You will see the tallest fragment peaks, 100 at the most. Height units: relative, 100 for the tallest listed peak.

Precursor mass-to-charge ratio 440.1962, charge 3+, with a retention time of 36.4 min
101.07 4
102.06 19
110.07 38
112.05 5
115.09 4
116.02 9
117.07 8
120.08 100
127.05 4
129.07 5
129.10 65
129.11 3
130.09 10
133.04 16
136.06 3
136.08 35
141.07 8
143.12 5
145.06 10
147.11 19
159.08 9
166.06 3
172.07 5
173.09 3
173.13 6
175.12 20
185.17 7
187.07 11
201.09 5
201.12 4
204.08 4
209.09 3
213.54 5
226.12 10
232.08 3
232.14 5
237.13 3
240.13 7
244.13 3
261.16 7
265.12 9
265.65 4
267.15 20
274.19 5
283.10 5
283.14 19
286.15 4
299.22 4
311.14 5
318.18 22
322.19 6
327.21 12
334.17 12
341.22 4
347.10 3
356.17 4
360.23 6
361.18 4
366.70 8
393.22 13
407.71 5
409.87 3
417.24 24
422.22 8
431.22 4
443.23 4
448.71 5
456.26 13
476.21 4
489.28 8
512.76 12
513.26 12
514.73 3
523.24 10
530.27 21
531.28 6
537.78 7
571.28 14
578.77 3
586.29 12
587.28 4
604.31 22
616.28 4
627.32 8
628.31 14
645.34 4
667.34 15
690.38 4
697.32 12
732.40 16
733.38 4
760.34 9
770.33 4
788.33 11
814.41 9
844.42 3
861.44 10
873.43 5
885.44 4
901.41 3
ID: SGEC(cam)AFHHAFR
Confidence in the match: confident, 99%
Mods: carbamidomethylation on C4
Mass error: -0.4 ppm
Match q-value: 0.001
Protein: Aldose 1-epimerase (DPMN_086920, A0A9D4KT75)
Position in protein: 244-254
Termini: one end was not made by the enzyme
Residues whose order the peaks leave open: none
Peak assignments:
| m/z | ion |
|---|---|
| 102.06 | immonium E |
| 110.07 | immonium H |
| 117.07 | a2 |
| 120.08 | immonium F |
| 127.05 | b2-H2O |
| 129.11 | immonium R |
| 133.04 | immonium C(cam) |
| 145.06 | b2 |
| 175.12 | y1 |
| 265.65 | y4^2+ |
| 322.19 | y2 |
| 334.17 | y5^2+ |
| 347.10 | internal GEC(cam) |
| 356.17 | internal AFH |
| 393.22 | y3 |
| 407.71 | y6^2+ |
| 443.23 | y7^2+ |
| 513.26 | y4-NH3 |
| 514.73 | y8-NH3^2+ |
| 523.24 | y8^2+ |
| 578.77 | y9-H2O^2+ |
| 616.28 | y10^2+ |
| 667.34 | y5 |
| 814.41 | y6 |
| 885.44 | y7 |

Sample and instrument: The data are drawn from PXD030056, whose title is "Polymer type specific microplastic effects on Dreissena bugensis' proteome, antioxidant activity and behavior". Material from Dreissena rostriformis bugensis was analysed. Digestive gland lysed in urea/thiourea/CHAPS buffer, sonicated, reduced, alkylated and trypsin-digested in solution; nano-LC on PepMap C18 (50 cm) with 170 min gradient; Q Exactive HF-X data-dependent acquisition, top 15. Sample details: material: digestive gland. The protease used was trypsin. The measurements were made on Q Exactive HF-X.